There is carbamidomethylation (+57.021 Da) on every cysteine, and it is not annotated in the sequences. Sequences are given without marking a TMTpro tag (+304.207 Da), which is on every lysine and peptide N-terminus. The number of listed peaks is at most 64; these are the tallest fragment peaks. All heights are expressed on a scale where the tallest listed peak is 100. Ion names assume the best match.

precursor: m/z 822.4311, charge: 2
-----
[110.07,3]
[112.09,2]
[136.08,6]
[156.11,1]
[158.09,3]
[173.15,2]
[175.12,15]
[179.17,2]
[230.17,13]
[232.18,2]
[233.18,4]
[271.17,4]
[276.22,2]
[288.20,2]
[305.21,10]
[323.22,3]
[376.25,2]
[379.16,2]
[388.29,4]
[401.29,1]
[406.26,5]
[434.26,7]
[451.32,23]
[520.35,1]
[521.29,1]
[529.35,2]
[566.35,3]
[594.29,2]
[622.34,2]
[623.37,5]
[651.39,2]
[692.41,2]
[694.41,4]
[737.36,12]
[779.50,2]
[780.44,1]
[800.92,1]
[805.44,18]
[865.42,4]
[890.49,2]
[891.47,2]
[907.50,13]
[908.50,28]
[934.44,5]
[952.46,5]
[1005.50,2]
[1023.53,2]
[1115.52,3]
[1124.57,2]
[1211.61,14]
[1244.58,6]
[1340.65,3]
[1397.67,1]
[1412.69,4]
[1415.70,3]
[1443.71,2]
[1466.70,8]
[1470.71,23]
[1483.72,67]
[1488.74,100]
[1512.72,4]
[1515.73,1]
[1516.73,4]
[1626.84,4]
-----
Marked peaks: 175.12 [y(1)]; 288.20 [y(2)]; 401.29 [y(3)]; 529.35 [y(4)]; 692.41 [y(5)]; 907.50 [y(7)]; 434.26 [b(1)]; 521.29 [b(2)]; 622.34 [b(3)]; 737.36 [b(4)]; 865.42 [b(5)]; 952.46 [b(6)]; 1115.52 [b(7)]; 158.09 [y(1)-NH3]; 271.17 [y(2)-NH3]; 1005.50 [y(8)-NH3]; 934.44 [b(6)-H2O]; 406.26 [a(1)]; 112.09 [immonium R-NH3]; 136.08 [immonium Y]; 305.21 [tag ion]
Proposed peptide: ESTDQSYQLLR
Reliability: 99%
Elemental formula: C64[13C]7H115N17[15N]2O25 | Calculated mass: 1642.8487 Da | From protein: F-box only protein 21 isoform X1 (FBXO21, A0A9F5IFV4) | Residues: 314-324 | Taxon: Python bivittatus

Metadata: The sample is from Python bivittatus. Sample conditions: material: heart ventricle tissue; mixed: pooled feeding timepoints (TMT multiplex). The protease here was trypsin. Spectrometer: Q Exactive HF-X. These are deconvoluted peaks, so an ion of higher charge, the precursor included, can appear at its 1+ m/z.